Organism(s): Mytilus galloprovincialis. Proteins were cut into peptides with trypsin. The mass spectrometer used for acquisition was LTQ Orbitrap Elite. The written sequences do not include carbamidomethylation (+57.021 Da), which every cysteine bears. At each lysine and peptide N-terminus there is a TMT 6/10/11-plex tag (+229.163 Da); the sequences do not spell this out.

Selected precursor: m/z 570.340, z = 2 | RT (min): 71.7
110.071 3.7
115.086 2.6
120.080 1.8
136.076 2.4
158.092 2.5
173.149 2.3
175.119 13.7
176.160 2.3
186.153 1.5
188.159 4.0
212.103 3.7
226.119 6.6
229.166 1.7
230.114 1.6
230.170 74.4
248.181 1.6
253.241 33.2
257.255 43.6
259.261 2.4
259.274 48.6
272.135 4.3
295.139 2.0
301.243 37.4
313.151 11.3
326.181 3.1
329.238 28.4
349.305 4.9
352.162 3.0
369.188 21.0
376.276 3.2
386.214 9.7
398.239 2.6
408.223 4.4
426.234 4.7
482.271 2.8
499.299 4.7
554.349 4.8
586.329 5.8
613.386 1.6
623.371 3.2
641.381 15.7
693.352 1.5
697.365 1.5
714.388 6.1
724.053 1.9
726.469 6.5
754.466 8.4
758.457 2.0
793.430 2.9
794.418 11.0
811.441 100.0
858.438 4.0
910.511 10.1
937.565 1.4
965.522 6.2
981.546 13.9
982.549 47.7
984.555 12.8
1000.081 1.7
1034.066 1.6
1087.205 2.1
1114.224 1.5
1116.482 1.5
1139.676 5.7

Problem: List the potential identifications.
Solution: VPQSLPNR [almost certain, 99%]

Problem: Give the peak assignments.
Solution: [(158.092, "y1-NH3"), (175.119, "y1"), (212.103, "int PN"), (226.119, "int PQ"), (230.170, "intact tag"), (272.135, "y2-NH3"), (295.139, "int PQS-H2O"), (301.243, "a1"), (313.151, "int PQS"), (329.238, "b1"), (369.188, "y3-NH3"), (386.214, "y3"), (426.234, "int PQSL"), (482.271, "y4-NH3"), (499.299, "y4"), (554.349, "b3"), (586.329, "y5"), (613.386, "a4"), (623.371, "b4-H2O"), (641.381, "b4"), (697.365, "y6-NH3"), (714.388, "y6"), (726.469, "a5"), (754.466, "b5"), (793.430, "y7-H2O"), (794.418, "y7-NH3"), (811.441, "y7"), (1139.676, "precursor")]

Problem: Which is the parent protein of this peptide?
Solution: Uncharacterized protein (MGAL_10B020945, A0A8B6FME8), residues 276 to 283.